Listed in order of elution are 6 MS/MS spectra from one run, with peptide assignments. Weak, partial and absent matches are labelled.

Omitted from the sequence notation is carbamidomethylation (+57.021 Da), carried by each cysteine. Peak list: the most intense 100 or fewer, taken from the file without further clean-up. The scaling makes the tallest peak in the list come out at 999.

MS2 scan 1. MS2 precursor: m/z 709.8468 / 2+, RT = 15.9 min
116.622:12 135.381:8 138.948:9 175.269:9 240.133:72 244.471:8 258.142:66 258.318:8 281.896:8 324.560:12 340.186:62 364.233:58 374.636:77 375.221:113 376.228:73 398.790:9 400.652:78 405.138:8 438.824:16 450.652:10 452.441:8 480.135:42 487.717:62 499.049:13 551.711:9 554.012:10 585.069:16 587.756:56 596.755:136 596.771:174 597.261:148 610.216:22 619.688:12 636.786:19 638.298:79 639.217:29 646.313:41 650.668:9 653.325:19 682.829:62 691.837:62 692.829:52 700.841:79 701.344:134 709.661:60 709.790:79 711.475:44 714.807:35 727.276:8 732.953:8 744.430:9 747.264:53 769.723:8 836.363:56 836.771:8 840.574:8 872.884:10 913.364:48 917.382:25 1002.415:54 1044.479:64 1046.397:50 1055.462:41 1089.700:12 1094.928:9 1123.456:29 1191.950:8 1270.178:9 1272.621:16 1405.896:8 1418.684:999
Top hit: LLHTQY[+79.9663]HAVEK, probability 98%
Calculated mass: 1417.6755 Da
From protein: Cytosolic iron-sulfur assembly component 3 (CIAO3, Q9H6Q4)
Taxon: Homo sapiens
Matched peaks:
597.26 → y9 2+ M+1
596.76 → y9 2+
701.34 → parent-NH3 2+
375.22 → y3
700.84 → parent-H2O 2+
258.14 → y2-H2O
1044.48 → b8
364.23 → b3
587.76 → y9-H2O 2+
836.36 → b6
1055.46 → y8
636.79 → b10 2+

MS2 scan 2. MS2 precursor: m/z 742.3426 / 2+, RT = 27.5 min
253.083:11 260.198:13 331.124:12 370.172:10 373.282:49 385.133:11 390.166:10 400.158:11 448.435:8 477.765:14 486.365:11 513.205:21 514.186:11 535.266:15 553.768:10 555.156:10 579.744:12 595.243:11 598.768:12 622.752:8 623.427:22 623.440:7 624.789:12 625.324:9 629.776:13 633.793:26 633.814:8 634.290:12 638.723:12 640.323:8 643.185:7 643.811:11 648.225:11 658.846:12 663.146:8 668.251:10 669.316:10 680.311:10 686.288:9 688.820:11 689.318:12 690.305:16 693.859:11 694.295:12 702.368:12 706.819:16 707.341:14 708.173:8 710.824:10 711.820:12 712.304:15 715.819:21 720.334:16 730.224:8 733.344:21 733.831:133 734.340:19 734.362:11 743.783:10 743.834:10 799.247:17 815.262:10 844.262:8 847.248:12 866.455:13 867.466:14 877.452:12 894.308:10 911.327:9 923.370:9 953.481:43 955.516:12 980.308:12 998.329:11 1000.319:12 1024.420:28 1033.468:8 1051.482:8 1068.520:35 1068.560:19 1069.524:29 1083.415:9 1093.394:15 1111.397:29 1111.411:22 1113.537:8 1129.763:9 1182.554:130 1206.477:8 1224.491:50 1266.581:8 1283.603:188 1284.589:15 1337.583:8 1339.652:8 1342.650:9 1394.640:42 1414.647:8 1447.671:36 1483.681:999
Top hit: AETNDSY[+79.9663]HIILK, probability 99%
Calculated mass: 1482.6756 Da
From protein: Alpha-globin transcription factor CP2 (TFCP2, Q12800)
Taxon: Homo sapiens
Matched peaks:
1483.68 → parent
1283.60 → y10
733.83 → parent-NH3 2+
1182.55 → y9
1224.49 → b10
373.28 → y3
953.48 → y7
1394.64 → y11-H2O
1068.52 → y8
1069.52 → y8 M+1
633.79 → y10-NH3 2+
1111.41 → b9
623.43 → y5
733.34 → parent-H2O 2+
706.82 → y11 2+
1093.39 → b9-H2O
867.47 → y6 M+1
260.20 → y2
866.46 → y6
634.29 → y10-NH3 2+ M+1
980.31 → b8-H2O
331.12 → internal TND
486.37 → y4
998.33 → b8
514.19 → b5-NH3
1083.42 → a9
1051.48 → y8-NH3
1266.58 → y10-NH3
1337.58 → b11
1206.48 → b10-H2O

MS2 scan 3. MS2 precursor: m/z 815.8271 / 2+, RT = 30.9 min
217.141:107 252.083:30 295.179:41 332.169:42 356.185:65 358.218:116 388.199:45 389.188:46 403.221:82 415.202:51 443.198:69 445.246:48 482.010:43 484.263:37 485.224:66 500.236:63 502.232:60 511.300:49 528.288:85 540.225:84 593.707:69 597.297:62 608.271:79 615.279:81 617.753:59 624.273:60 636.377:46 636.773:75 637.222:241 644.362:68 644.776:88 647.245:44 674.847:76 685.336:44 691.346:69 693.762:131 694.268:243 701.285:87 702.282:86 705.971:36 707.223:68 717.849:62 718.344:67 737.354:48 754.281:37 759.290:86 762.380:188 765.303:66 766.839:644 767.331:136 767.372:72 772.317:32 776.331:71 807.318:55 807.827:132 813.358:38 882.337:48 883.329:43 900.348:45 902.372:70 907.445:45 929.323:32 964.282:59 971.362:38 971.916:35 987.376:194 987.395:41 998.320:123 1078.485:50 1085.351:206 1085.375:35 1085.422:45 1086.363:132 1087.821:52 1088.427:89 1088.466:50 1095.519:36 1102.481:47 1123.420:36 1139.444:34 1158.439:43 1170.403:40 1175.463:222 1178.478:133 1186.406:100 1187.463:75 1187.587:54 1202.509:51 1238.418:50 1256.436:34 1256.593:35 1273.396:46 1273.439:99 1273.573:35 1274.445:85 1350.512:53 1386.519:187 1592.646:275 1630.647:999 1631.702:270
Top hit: LMLSTSEY[+79.9663]SQS[+79.9663]PK, probability 70% / LMLSTSEY[+79.9663]S[+79.9663]QSPK, probability 10% / LMLSTSEYS[+79.9663]QS[+79.9663]PK, probability 10%
From protein: TP53-binding protein 1 (TP53BP1, Q12888)
Taxon: Homo sapiens
Matched peaks under the best match:
1630.65 → parent
766.84 → parent-H3PO4 2+
637.22 → y10 2+
1175.46 → y10-H3PO4
1085.35 → y8
987.38 → y8-H3PO4
762.38 → b7
1386.52 → y11
1086.36 → y8 M+1
693.76 → y11 2+
998.32 → y7
358.22 → b3
1186.41 → y9
1273.44 → y10
1088.43 → y9-H3PO4
644.78 → y11-H3PO4 2+
759.29 → y12 2+
528.29 → b5-H2O
1274.45 → y10 M+1
593.71 → y9 2+
807.32 → parent-NH3 2+
445.25 → b4
900.35 → y7-H3PO4
987.40 → b8-H2O

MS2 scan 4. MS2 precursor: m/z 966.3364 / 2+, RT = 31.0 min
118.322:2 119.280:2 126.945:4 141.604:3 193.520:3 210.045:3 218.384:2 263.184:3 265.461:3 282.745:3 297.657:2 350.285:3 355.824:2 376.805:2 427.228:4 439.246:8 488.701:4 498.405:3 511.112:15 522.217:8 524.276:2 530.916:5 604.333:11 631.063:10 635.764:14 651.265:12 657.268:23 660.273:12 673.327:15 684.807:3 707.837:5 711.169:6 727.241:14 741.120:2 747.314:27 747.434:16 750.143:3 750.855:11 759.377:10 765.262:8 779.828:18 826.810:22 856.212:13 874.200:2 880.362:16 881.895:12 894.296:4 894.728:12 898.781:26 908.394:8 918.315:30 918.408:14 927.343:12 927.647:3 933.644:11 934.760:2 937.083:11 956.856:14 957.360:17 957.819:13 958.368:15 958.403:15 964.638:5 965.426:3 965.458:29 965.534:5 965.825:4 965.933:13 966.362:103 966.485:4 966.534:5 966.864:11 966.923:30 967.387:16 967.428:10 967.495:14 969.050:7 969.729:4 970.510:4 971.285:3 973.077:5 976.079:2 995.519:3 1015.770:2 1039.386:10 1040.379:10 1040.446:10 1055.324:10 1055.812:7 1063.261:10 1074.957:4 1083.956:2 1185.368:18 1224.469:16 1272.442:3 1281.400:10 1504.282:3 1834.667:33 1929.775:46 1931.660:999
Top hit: KDDYEY[+79.9663]CMSEY[+79.9663]LR, probability 80%
Matched peaks:
1931.66 → parent
747.31 → y5
1185.37 → b8
957.82 → parent-NH3 2+
660.27 → y4
651.27 → b5
1281.40 → y8
522.22 → b4
894.30 → b6

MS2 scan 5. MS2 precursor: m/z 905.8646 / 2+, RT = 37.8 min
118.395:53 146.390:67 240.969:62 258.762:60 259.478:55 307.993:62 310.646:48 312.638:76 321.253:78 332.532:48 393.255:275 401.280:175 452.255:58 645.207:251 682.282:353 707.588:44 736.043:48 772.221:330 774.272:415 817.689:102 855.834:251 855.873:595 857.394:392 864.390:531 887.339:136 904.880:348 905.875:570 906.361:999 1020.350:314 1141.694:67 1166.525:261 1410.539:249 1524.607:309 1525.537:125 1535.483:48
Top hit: TWNY[+79.9663]LEFEEEENK, probability 60%
Matched peaks:
1166.53 → y9
645.21 → b4
887.34 → b6

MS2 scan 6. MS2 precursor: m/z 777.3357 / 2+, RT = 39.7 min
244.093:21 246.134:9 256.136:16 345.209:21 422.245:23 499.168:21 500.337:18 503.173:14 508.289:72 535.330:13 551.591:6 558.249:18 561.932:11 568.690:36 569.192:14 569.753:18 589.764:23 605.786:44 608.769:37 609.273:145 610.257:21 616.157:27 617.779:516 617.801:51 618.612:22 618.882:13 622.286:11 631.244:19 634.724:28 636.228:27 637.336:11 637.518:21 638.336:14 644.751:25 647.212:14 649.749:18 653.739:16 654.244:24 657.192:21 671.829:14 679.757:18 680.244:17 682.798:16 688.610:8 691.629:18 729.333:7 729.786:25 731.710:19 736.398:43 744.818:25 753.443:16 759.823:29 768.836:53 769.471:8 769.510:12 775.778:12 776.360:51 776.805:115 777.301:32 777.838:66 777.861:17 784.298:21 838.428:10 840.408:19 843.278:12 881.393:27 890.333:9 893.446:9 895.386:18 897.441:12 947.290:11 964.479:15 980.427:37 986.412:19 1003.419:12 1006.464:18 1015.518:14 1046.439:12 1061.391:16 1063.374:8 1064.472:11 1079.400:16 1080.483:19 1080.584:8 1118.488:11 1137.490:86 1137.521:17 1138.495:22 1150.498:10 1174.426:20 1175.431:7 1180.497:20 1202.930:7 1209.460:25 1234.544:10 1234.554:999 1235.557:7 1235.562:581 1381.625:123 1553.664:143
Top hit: GDFPGTY[+79.9663]VEYIGR, probability 98%
Calculated mass: 1552.6599 Da
From protein: Phosphatidylinositol 3-kinase regulatory subunit alpha (PIK3R1, P27986)
Taxon: Homo sapiens
Matched peaks:
1234.55 → y10
1235.56 → y10 M+1
617.78 → y10 2+
609.27 → y10-NH3 2+
1553.66 → parent
1381.63 → y11
1137.49 → y9
508.29 → y4
768.84 → parent-NH3 2+
736.40 → y6
608.77 → y10-H2O 2+
1209.46 → b10
1138.50 → y9 M+1
1080.48 → y8
682.80 → y11-NH3 2+
637.34 → y5
1235.56 → y10 M+1

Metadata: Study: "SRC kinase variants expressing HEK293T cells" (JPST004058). Sample source (organism): Homo sapiens. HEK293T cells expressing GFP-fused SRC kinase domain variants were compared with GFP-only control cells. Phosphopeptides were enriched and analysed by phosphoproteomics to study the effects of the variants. Sample details: strain: HEK293T; material: cell lysate; extract: TiO2 phosphopeptide enrichment. Enzymatic digestion was performed using trypsin.